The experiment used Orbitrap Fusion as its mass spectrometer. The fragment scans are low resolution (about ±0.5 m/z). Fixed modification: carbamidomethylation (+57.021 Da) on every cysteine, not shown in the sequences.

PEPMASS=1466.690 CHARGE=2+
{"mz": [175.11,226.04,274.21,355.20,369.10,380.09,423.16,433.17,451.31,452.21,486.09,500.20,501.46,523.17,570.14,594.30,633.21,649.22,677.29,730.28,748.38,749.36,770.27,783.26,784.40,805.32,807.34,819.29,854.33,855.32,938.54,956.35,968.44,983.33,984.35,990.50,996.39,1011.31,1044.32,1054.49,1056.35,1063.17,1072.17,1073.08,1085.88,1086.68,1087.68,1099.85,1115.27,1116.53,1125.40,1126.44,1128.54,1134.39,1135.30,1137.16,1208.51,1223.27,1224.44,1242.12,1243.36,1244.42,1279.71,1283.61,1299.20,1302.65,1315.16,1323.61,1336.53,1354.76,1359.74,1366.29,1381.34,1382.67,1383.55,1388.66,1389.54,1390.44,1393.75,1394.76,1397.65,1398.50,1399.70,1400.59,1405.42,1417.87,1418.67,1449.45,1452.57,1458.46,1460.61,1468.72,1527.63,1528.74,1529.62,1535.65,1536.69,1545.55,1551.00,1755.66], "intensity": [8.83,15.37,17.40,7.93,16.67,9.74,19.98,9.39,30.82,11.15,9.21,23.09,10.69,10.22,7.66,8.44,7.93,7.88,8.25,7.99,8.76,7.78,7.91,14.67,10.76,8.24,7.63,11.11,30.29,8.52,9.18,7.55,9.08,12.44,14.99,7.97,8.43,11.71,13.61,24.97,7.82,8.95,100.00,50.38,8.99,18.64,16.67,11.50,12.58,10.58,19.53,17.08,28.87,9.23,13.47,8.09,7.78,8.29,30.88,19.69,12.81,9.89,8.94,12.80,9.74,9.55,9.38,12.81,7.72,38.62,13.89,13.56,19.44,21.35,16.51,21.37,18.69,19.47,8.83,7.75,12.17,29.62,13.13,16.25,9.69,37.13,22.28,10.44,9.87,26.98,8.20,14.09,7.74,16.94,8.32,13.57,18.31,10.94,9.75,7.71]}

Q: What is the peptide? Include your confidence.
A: PAGPGAPEAAGTEASSEEVGIAEAGPESEVR[+10.0083]
Chance of being right: 99%

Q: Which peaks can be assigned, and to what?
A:
1417.87: y30^2+
1224.44: y12
451.31: b6
854.33: y8
1128.54: y23^2+
1054.49: y10
500.20: y4
1382.67: y29^2+
423.16: a6
226.04: b3
783.26: y7
1323.61: y13
983.33: y9
452.21: b6 isotope
819.29: b10
1452.57: y14
380.09: b5
433.17: b6-H2O
748.38: b9
855.32: y8 isotope
677.29: b8
730.28: b9-H2O
649.22: a8
1755.66: y17